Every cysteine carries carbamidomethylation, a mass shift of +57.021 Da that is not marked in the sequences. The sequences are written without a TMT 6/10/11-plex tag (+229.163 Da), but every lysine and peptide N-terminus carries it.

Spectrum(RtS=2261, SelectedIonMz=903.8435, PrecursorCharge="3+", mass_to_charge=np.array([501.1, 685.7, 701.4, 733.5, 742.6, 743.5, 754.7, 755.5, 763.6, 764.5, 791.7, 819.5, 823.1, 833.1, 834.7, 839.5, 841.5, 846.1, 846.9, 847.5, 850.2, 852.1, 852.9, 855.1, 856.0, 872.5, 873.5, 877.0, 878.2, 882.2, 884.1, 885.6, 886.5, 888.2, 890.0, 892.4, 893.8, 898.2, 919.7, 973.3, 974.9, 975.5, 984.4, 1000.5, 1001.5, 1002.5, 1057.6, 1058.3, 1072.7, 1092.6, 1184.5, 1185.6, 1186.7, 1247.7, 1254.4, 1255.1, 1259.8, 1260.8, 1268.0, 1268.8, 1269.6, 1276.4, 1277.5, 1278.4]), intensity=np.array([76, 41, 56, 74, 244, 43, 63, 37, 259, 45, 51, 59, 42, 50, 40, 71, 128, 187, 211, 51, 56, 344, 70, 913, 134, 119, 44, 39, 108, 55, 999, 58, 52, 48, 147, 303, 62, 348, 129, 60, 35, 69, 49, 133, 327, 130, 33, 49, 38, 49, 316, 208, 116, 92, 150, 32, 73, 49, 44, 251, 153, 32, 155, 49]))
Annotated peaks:
| m/z | ion |
|---|---|
| 1184.5 | y12 |
| 819.5 | y16^2 |
| 855.1 | y17^2 |
| 919.7 | y18^2 |
| 872.5 | b3 |
| 1001.5 | b4 |
| 1072.7 | b5 |
| 763.6 | b9^2 |
| 847.5 | b11^2 |
| 1057.6 | b15^2 |
| 846.1 | y17-H2O^2 or b20^3 |
| 898.2 | precursor-H2O^3 |
| 873.5 | b3 M+1 |
| 1002.5 | b4 M+1 |
| 1185.6 | y12 M+1 |
Candidates:
1. KREEAPSLRPAP(+15.99)PPISGGGYR | very low
2. KREEAPSLRP(+15.99)APPPISGGGYR | very low
3. KREEAPSLRPAPP(+15.99)PISGGGYR | very low
4. KREEAPSLRPAPPP(+15.99)ISGGGYR | very low
The doubt is over which residue is modified.
Neutral mass: 2708.509 Da

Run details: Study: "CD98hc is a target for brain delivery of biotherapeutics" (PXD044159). Derived from Homo sapiens. Enzyme used for proteolysis: trypsin. Instrument: Orbitrap Fusion, CID. Fragments were measured at unit resolution, so match them within 0.5 m/z.